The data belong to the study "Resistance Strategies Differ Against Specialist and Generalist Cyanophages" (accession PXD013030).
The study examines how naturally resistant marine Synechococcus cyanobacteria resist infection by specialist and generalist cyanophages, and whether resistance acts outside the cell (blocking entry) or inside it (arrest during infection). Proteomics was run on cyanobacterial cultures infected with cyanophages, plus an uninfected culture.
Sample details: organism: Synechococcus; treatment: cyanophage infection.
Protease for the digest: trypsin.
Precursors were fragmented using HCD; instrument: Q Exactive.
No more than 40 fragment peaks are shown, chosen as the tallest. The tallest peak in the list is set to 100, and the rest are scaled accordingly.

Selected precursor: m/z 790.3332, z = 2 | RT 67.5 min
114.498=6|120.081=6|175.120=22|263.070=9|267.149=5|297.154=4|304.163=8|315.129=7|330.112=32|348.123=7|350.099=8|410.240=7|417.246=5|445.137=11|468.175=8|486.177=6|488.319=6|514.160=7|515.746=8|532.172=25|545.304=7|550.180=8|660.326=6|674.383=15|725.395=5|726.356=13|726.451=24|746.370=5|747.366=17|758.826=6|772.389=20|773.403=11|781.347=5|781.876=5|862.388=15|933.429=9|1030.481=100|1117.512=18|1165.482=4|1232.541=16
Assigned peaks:
y(1) +R 175.120
y(2) +E 304.163
y(3) +I 417.246
y(4) +Q 545.304
y(5) +D 660.326
y(6) +S 747.366
y(7) +D 862.388
y(8) +A 933.429
y(9) +P 1030.481
y(9)²⁺ 515.746
y(10) +S 1117.512
y(11) +D 1232.541
b(3) +EAM[Oxidation] 348.123
b(5) +DS 550.180
b(3)-H2O 330.112
b(4)-H2O 445.137
b(5)-H2O 532.172
internal-M[Oxidation]D 263.070
internal-M[Oxidation]DS 350.099
Matches: {"EAM[Oxidation]DSPADSDQIER": "very high, 99%"}
Chemical formula: C61H98N18O29S
Theoretical neutral mass: 1578.6468 Da
Bonds covered: 11 of 13
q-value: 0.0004
Residues the ladder does not order: E1-M3